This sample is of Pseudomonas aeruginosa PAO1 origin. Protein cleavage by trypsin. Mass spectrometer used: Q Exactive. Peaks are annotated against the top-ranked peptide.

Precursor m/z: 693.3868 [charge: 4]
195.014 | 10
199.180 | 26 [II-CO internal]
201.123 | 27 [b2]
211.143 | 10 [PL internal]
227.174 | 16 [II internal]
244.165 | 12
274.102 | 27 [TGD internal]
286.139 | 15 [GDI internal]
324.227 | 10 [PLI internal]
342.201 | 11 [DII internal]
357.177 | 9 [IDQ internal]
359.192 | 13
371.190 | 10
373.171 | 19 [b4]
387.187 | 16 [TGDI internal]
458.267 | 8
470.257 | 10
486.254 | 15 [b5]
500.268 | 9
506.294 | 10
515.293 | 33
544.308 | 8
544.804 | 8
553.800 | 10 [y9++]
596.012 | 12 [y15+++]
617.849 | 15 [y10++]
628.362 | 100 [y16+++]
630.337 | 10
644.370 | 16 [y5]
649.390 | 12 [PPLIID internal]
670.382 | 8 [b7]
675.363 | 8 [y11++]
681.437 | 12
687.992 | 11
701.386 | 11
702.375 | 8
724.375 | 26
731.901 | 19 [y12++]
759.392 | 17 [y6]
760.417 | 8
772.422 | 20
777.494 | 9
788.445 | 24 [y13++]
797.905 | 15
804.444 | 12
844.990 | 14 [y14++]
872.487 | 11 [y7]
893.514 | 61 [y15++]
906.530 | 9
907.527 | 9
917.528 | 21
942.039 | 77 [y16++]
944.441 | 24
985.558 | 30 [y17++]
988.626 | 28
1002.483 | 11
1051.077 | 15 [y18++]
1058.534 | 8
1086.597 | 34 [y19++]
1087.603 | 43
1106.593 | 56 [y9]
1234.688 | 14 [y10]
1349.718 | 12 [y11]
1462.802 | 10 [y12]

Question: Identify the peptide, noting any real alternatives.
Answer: VTGDIIAMSPPLIIDKPHIDQIVER
Probability correct: 99%